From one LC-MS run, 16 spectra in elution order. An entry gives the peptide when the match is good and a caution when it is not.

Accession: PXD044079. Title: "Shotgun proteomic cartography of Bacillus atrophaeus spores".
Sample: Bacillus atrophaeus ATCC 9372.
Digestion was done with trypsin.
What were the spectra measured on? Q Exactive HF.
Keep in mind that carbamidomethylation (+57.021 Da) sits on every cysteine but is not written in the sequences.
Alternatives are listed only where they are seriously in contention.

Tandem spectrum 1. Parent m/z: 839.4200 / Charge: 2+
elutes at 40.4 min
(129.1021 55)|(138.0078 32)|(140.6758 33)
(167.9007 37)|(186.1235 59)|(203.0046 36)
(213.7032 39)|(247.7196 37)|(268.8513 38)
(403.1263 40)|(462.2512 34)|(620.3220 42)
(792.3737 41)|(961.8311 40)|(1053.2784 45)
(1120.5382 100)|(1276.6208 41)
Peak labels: 1120.5382 = y11+, 186.1235 = b2+, 129.1021 = y1-H2O+, 620.3220 = y6+, 1276.6208 = y13+, 792.3737 = y8+, 462.2512 = y4+
Likeliest peptide: GKTDGVTNIGDGTSVEK
Estimated confidence: 0.90
Bonds covered: 6 of 16

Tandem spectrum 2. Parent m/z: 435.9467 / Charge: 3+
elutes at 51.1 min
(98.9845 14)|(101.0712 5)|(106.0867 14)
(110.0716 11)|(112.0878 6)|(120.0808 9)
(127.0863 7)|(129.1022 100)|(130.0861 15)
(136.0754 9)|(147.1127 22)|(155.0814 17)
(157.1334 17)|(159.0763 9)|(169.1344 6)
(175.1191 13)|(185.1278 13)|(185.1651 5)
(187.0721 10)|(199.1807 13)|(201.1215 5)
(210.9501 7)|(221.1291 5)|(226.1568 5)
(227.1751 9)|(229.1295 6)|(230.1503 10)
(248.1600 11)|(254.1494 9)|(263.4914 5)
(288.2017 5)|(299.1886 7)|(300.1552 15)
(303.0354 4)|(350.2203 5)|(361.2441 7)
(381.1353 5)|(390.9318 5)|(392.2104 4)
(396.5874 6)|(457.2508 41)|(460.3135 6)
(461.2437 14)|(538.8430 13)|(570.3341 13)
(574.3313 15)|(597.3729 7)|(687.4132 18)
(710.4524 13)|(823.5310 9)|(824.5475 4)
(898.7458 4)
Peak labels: 129.1022 = y1-H2O+, 147.1127 = y1+, 130.0861 = y1-NH3+, 710.4524 = y6+, 538.8430 = y10++, 248.1600 = y2+, 110.0716 = imm(H), 230.1503 = b2+, 823.5310 = y7+, 254.1494 = int GPV, 597.3729 = y5+, 299.1886 = y5++, 361.2441 = y3+, 460.3135 = y4+, 350.2203 = int LHV
Likeliest peptide: TKGPVLLHVITK
Estimated confidence: 0.99
Bonds covered: 8 of 11

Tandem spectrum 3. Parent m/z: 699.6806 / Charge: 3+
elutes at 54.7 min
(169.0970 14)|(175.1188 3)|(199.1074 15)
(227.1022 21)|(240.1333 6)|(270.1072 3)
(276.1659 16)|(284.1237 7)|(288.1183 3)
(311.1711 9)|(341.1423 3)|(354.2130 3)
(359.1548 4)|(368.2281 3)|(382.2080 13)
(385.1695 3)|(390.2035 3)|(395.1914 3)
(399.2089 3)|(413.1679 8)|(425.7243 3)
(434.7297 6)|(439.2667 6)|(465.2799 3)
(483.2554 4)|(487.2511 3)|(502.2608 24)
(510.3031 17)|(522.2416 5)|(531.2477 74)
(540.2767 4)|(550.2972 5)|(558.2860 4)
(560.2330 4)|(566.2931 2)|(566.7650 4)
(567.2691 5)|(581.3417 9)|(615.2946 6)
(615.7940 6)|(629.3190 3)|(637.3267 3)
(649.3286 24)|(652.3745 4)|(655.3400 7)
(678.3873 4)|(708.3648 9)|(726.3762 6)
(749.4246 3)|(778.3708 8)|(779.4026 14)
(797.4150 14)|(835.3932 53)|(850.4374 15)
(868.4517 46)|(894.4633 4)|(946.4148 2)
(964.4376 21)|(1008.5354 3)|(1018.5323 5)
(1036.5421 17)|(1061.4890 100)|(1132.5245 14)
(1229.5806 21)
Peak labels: 1061.4890 = y9+, 531.2477 = y9++, 835.3932 = y7+, 868.4517 = b10+, 502.2608 = y4+, 649.3286 = y5+, 964.4376 = y8+, 227.1022 = int PE, 1229.5806 = y11+, 1036.5421 = b12+, 276.1659 = y2+, 199.1074 = int PE-CO, 850.4374 = b10-H2O+, 169.0970 = int PA, 779.4026 = b9-H2O+, 1132.5245 = y10+, 797.4150 = b9+, 382.2080 = int PAAAA, 708.3648 = b8-H2O+, 311.1711 = int PAAA, 413.1679 = int PEGE, 778.3708 = y6+, 655.3400 = b7+, 284.1237 = int PEG, 726.3762 = b8+, 615.7940 = y11++ 13C, 240.1333 = int PAA, 434.7297 = b10++, 615.2946 = y11++, 522.2416 = y9-H2O++, 567.2691 = y10++ 13C, 1018.5323 = b12-H2O+, 560.2330 = int PEGEF, 566.7650 = y10++, 359.1548 = b4+, 483.2554 = b11++, 637.3267 = b7-H2O+, 487.2511 = b5+, 175.1188 = y1+, 395.1914 = int PAPE, 399.2089 = b9++, 368.2281 = int AAKP, 390.2035 = b9-H2O++, 341.1423 = b4-H2O+, 288.1183 = b3+, 270.1072 = b3-H2O+, 425.7243 = b10-H2O++, 566.2931 = b6-H2O+
Likeliest peptide: ESAAKPAAAAPAPEGEFPETR
Estimated confidence: 0.99
Bonds covered: 16 of 20

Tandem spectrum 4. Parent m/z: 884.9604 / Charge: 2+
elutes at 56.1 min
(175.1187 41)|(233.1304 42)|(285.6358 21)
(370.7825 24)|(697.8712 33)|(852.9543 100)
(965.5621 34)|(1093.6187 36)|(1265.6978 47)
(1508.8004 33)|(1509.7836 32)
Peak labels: 852.9543 = precursor-CH4SO++, 1265.6978 = y11+, 233.1304 = a2+, 175.1187 = y1+, 1093.6187 = y9+, 965.5621 = y8+, 1508.8004 = y14+
Likeliest peptide: M[+15.9949]IDGATAQNALNHIKR
Estimated confidence: 0.90
Bonds covered: 5 of 15

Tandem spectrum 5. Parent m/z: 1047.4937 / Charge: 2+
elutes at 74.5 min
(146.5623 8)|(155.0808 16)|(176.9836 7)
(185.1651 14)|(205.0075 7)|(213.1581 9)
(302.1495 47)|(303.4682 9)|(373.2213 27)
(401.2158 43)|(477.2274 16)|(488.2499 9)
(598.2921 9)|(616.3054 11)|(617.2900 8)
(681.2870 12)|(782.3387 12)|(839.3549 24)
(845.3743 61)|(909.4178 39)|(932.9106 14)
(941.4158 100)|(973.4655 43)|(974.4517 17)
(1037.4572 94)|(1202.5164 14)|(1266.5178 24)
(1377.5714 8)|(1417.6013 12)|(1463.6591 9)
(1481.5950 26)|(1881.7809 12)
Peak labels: 941.4158 = y20++, 1037.4572 = y11+, 302.1495 = int PGF, 401.2158 = int PGFV, 909.4178 = y20-CH4SO++, 1481.5950 = y16+, 1266.5178 = y14+, 839.3549 = y9+, 155.0808 = int PG, 477.2274 = y5+, 932.9106 = y20-NH3++, 185.1651 = a2+, 681.2870 = y7+, 782.3387 = y8+, 616.3054 = int PGFVSQ, 488.2499 = int PGFVS, 213.1581 = b2+, 1377.5714 = y15-NH3+, 617.2900 = y7-CH4SO+
Likeliest peptide: VIPGFVSQGGDPTGTGM[+15.9949]GGSEK
Estimated confidence: 0.90
Bonds covered: 8 of 21

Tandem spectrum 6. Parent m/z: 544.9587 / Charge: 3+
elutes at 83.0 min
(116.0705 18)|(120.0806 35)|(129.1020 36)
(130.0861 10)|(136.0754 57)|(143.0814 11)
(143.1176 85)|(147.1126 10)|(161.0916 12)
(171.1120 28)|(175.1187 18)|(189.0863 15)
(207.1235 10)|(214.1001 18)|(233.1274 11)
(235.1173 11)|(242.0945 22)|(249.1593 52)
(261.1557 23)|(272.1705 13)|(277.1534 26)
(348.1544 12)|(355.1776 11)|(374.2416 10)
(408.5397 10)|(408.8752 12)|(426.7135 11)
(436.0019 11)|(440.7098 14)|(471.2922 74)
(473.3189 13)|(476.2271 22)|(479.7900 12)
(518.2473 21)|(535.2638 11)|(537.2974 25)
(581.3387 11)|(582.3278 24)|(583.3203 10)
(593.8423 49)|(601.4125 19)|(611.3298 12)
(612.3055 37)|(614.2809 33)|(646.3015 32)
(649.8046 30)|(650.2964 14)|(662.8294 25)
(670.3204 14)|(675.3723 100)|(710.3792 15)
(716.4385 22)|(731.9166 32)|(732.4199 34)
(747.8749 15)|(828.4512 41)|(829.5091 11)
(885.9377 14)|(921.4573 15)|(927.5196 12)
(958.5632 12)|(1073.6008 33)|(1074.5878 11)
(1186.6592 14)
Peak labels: 471.2922 = y5+, 136.0754 = imm(Y), 828.4512 = y8+, 129.1020 = y1-H2O+, 582.3278 = y6-NH3+, 261.1557 = y3+, 189.0863 = b2+, 710.3792 = y7-NH3+, 161.0916 = a2+, 348.1544 = int PYS, 927.5196 = y9+, 130.0861 = y1-NH3+, 147.1126 = y1+, 374.2416 = y4+
Likeliest peptide: STGPYSLVTQQPLGGK
Estimated confidence: 0.90
Bonds covered: 7 of 15
Another precursor seems to contribute: GIIYIDEIDKVARK (3+, m/z 544.98): 171.1120 = b2+, 473.3189 = y4+, 601.4125 = y5+, 675.3723 = b6+, 716.4385 = y6+, 958.5632 = y8+, 1073.6008 = y9+

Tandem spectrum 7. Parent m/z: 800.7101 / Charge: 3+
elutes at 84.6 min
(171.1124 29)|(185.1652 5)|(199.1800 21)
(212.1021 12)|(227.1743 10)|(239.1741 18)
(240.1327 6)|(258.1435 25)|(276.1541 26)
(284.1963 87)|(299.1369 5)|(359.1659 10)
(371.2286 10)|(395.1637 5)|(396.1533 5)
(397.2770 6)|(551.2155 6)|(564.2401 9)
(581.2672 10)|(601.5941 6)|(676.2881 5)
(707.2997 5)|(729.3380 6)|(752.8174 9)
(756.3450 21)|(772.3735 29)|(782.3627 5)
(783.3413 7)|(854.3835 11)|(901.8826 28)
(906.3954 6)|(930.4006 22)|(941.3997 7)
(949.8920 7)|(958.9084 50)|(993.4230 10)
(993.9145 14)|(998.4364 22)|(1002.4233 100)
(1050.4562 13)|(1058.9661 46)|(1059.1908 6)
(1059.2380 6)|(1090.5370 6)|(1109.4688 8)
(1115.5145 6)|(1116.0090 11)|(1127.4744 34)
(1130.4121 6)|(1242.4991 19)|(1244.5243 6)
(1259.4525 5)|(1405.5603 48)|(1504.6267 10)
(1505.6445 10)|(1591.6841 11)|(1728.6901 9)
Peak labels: 1002.4233 = y18++, 284.1963 = b3+, 958.9084 = y17++, 1405.5603 = y11+, 1058.9661 = y19++, 1127.4744 = y9+, 171.1124 = b2+, 901.8826 = y15++, 276.1541 = y2+, 258.1435 = y2-H2O+, 998.4364 = y8+, 930.4006 = y16++, 199.1800 = int II-CO, 1242.4991 = y10+, 993.9145 = y18-NH3++, 1050.4562 = y19-NH3++, 212.1021 = int PN, 1116.0090 = y20++ 13C, 854.3835 = y6+, 1591.6841 = y13+, 227.1743 = int II, 993.4230 = y18-H2O++, 371.2286 = int ILSG, 1504.6267 = y12+, 564.2401 = y9++, 752.8174 = y12++, 1109.4688 = y9-H2O+, 941.3997 = y7+, 949.8920 = y17-H2O++, 1115.5145 = y20++, 397.2770 = b4+, 551.2155 = y4+, 676.2881 = int PNSVYD, 299.1369 = int PNS
Likeliest peptide: GIILSGGPNSVYDEGSFRCDEK
Estimated confidence: 0.99
Bonds covered: 16 of 21

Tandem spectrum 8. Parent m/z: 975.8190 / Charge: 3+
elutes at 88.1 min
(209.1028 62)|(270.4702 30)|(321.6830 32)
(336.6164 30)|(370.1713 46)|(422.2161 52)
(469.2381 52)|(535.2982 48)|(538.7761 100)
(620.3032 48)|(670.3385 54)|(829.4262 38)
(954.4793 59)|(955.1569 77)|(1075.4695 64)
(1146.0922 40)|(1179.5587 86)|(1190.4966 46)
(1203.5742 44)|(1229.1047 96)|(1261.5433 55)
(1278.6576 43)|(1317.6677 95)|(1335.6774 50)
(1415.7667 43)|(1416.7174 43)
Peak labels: 1229.1047 = y22++, 1179.5587 = y21++, 1075.4695 = y9+, 954.4793 = precursor-CH4SO+++, 1261.5433 = y11+, 469.2381 = b5+, 1335.6774 = y24++, 1190.4966 = y10+, 370.1713 = b4+, 1278.6576 = y23++
Likeliest peptide: TPGNVVALRPM[+15.9949]KDGVIADYETTATMMK
Estimated confidence: 0.90
Bonds covered: 7 of 26

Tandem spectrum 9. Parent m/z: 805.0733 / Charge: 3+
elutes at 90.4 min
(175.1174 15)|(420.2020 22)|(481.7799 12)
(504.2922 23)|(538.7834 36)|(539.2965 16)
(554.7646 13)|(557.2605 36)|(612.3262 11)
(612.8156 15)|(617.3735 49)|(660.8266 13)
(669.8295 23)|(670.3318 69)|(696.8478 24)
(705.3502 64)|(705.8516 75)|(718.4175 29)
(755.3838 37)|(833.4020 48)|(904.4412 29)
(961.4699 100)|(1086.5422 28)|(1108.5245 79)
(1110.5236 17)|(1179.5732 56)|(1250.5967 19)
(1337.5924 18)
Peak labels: 961.4699 = y9+, 1108.5245 = y10+, 670.3318 = y6+, 1179.5732 = y11+, 617.3735 = b5+, 833.4020 = y7+, 755.3838 = b14++, 557.2605 = y5+, 538.7834 = b9++, 904.4412 = y8+, 718.4175 = b6+, 504.2922 = b4+, 420.2020 = y4+, 1250.5967 = y12+, 175.1174 = y1+, 554.7646 = y10++
Likeliest peptide: RFTVLTKDDSAAFGAYLHMGGR
Estimated confidence: 0.99
Bonds covered: 14 of 21

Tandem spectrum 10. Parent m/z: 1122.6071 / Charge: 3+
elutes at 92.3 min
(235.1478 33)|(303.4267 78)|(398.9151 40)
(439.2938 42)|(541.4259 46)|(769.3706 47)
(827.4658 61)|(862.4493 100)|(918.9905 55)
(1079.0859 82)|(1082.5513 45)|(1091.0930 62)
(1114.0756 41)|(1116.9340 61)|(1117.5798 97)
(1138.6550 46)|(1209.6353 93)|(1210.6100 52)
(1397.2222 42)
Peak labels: 862.4493 = b16++, 1209.6353 = b11+, 1079.0859 = y20++, 1116.9340 = precursor-NH3+++, 827.4658 = y8+, 918.9905 = b17++, 769.3706 = b7+
Likeliest peptide: [-17.0265]-QLVNHGHILVDGSRVDIPSYQVKPGQTIGVR
Estimated confidence: 0.60

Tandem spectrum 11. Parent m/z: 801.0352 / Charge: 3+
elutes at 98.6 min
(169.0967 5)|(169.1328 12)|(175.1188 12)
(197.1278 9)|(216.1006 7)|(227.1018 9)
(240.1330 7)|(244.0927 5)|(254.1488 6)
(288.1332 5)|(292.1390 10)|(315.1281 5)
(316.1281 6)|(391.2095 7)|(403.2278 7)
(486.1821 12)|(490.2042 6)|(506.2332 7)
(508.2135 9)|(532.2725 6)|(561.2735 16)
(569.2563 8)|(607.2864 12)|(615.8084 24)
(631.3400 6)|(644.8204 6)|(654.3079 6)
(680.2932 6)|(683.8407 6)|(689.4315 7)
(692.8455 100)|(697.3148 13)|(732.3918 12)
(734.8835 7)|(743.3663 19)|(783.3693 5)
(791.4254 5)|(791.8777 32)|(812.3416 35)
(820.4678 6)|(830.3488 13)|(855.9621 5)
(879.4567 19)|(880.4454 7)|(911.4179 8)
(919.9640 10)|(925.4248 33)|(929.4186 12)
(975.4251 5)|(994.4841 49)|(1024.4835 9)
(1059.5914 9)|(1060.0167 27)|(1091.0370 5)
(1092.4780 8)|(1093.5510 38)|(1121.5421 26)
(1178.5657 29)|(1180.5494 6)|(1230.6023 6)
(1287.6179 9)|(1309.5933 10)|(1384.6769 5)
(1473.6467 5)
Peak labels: 812.3416 = y7+, 925.4248 = y8+, 1178.5657 = y11+, 1121.5421 = y10+, 561.2735 = y10++, 830.3488 = b9+, 697.3148 = y6+, 486.1821 = int PDSAD, 929.4186 = b10+, 1309.5933 = y12+, 1024.4835 = y9+, 569.2563 = y5+, 1092.4780 = b11+, 911.4179 = b10-H2O+, 240.1330 = b3-H2O+, 254.1488 = int GPV, 680.2932 = y6-NH3+, 169.0967 = b2-H2O+
Likeliest peptide: VSASPDSADVYMGPVIDQGSYDK
Estimated confidence: 0.90
Bonds covered: 10 of 22

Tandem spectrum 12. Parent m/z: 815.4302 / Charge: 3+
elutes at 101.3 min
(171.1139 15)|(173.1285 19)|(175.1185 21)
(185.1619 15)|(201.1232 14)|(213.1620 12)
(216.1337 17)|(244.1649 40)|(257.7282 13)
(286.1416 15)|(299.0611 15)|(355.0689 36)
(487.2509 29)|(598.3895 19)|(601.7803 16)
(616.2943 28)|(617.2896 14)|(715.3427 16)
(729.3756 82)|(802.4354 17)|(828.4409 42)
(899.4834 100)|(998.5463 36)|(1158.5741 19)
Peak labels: 899.4834 = y9+, 729.3756 = y7+, 828.4409 = y8+, 244.1649 = y2+, 998.5463 = y10+, 487.2509 = y5+, 616.2943 = y6+, 1158.5741 = y11+, 598.3895 = b6+, 216.1337 = b2+, 715.3427 = b14-NH3++, 171.1139 = int IG
Likeliest peptide: SKVIGIDLGTTNSCVAVLEGGEPK
Estimated confidence: 0.90
Bonds covered: 10 of 23

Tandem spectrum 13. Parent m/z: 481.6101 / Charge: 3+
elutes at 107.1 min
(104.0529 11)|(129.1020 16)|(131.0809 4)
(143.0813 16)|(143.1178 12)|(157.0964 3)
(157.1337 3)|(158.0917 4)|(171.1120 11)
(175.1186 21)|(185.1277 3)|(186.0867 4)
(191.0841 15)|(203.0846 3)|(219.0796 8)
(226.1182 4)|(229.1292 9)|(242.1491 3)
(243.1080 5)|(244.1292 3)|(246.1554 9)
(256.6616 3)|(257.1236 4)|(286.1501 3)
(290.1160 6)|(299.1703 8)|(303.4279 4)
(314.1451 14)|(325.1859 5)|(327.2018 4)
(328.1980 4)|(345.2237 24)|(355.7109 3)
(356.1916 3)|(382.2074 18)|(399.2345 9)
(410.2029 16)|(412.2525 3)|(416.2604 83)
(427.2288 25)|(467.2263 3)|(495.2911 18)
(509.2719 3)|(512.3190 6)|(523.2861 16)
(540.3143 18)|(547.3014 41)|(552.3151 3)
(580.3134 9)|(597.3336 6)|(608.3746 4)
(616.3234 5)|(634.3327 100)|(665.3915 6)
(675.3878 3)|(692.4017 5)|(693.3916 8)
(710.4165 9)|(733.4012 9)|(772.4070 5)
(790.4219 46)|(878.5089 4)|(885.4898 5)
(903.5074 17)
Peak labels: 634.3327 = y6+, 416.2604 = y4+, 790.4219 = y8+, 547.3014 = y5+, 427.2288 = b5+, 345.2237 = y3+, 175.1186 = y1+, 540.3143 = b6+, 903.5074 = y9+, 129.1020 = int GV-CO, 523.2861 = b6-NH3+, 410.2029 = b5-NH3+, 191.0841 = int SM-CO, 314.1451 = int GANA, 143.1178 = a2+, 171.1120 = b2+, 104.0529 = imm(M), 710.4165 = b8+, 399.2345 = y4-NH3+, 229.1292 = y2-NH3+, 733.4012 = y7+, 246.1554 = y2+, 693.3916 = b8-NH3+, 299.1703 = int NAI, 219.0796 = int SM, 290.1160 = int SMA, 512.3190 = a6+, 885.4898 = y9-H2O+, 772.4070 = y8-H2O+, 243.1080 = int GAN, 692.4017 = b8-H2O+, 616.3234 = y6-H2O+, 186.0867 = int AN, 158.0917 = y1-NH3+, 328.1980 = y3-NH3+, 257.1236 = int ANA, 226.1182 = int GVS-H2O, 878.5089 = b10-H2O+, 185.1277 = int AI, 356.1916 = b4+, 242.1491 = b3+, 157.0964 = int GV, 244.1292 = int GVS, 412.2525 = int NAIL, 203.0846 = int MA, 157.1337 = int AI-CO
Likeliest peptide: LGANAILGVSMAVAR
Estimated confidence: 0.99
Bonds covered: 13 of 14

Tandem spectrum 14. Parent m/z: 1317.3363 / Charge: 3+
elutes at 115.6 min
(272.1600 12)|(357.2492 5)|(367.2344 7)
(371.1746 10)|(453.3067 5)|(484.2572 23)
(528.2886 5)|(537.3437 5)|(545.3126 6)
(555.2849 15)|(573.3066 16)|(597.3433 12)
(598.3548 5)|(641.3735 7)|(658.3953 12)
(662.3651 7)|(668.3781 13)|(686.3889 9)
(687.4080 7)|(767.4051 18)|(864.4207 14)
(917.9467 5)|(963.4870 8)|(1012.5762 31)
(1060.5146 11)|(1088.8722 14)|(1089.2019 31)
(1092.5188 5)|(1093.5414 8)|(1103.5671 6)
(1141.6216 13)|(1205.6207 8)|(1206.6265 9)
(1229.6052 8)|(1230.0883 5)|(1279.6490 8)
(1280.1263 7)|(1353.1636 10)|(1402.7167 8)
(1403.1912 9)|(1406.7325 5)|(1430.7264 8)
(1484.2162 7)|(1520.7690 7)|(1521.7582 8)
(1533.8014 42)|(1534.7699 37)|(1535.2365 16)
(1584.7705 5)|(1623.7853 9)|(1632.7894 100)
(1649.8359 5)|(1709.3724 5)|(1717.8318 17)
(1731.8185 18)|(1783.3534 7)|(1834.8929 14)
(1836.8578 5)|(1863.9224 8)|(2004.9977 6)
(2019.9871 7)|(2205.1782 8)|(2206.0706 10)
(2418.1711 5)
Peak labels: 1533.8014 = y14+, 1534.7699 = y28++, 1012.5762 = y9+, 767.4051 = y14++, 573.3066 = b6+, 1834.8929 = y17+, 1141.6216 = y10+, 668.3781 = b7-H2O+, 658.3953 = a7+, 272.1600 = b3+, 1353.1636 = y25++, 686.3889 = b7+, 1279.6490 = y36+++, 687.4080 = y6+, 1484.2162 = y27++, 367.2344 = b4-H2O+, 545.3126 = a6+, 2004.9977 = y19+, 1709.3724 = y32-NH3++, 917.9467 = y17++
Likeliest peptide: LASLMGLPVTYVFTHDSIAVGEDGPTHEPVEQLASLR
Estimated confidence: 0.90
Bonds covered: 13 of 36

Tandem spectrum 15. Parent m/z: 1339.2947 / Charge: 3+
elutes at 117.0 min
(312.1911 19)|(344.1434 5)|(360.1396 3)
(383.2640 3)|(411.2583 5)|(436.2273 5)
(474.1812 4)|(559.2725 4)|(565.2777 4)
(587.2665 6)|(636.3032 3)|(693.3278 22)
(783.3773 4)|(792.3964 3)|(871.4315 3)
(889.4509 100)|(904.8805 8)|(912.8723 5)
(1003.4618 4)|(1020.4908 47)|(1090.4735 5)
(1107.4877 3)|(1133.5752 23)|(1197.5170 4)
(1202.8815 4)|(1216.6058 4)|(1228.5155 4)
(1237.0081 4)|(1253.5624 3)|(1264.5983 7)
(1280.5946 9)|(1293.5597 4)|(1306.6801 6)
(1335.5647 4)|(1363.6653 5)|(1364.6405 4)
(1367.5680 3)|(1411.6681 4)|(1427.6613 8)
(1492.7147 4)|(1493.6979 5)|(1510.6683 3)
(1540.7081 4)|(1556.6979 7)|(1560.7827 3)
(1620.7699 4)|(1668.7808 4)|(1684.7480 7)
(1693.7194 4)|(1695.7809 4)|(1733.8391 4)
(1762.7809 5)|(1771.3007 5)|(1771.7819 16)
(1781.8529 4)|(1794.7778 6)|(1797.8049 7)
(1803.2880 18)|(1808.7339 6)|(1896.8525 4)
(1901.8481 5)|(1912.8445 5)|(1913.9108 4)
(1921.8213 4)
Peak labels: 889.4509 = y8+, 1020.4908 = y9+, 1133.5752 = y10+, 693.3278 = y6+, 312.1911 = b3+, 1803.2880 = y32++, 1264.5983 = y11+, 1794.7778 = y32-NH3++, 1912.8445 = b35-NH3++, 1493.6979 = y27-NH3++, 411.2583 = b4+, 436.2273 = y3+, 1771.3007 = y32-CH4SO++, 1540.7081 = y13+, 1003.4618 = y9-NH3+, 1411.6681 = y12+, 1781.8529 = y15+, 565.2777 = y4+, 1668.7808 = y14+, 636.3032 = y5+, 792.3964 = y7+, 871.4315 = y8-H2O+, 383.2640 = a4+
Likeliest peptide: TLPVPMM[+15.9949]NIVNGGEHADNNVDIQEFMIMPVGAENFR
Estimated confidence: 0.50
Other contenders: TLPVPM[+15.9949]MNIVNGGEHADNNVDIQEFMIMPVGAENFR [0.40]
Positional isomers that this scan does not fully resolve.

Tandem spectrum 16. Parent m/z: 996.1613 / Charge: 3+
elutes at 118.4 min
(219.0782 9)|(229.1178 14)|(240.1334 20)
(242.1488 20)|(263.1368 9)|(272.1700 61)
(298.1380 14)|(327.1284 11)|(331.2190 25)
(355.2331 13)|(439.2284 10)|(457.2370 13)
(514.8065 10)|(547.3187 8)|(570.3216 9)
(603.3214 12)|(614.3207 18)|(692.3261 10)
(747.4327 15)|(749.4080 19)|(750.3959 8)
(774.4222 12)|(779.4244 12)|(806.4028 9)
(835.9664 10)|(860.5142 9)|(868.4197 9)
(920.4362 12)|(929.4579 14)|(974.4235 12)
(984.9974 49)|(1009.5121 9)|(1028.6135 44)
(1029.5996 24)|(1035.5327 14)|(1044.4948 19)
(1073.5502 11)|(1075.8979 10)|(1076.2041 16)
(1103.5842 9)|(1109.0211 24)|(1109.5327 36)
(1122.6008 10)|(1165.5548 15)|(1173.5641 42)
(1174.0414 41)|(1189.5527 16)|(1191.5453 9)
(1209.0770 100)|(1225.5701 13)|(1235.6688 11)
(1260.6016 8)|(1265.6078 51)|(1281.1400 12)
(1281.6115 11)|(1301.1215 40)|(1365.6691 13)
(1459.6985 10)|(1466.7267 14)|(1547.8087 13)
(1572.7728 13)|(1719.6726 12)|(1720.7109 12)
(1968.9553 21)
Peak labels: 1209.0770 = y21++, 1265.6078 = y22++, 984.9974 = y17-H2O++, 1173.5641 = y20++, 1301.1215 = y23++, 331.2190 = y2+, 1109.0211 = y19++, 1968.9553 = y17-H2O+, 240.1334 = b3-H2O+, 1044.4948 = y18++, 749.4080 = y6+, 929.4579 = y16++, 457.2370 = b5+, 1073.5502 = y9-H2O+, 439.2284 = b5-H2O+, 570.3216 = b6+
Likeliest peptide: GSLQAIAEETETFSVQFGNIDVFGDRR
Estimated confidence: 0.90
Bonds covered: 9 of 26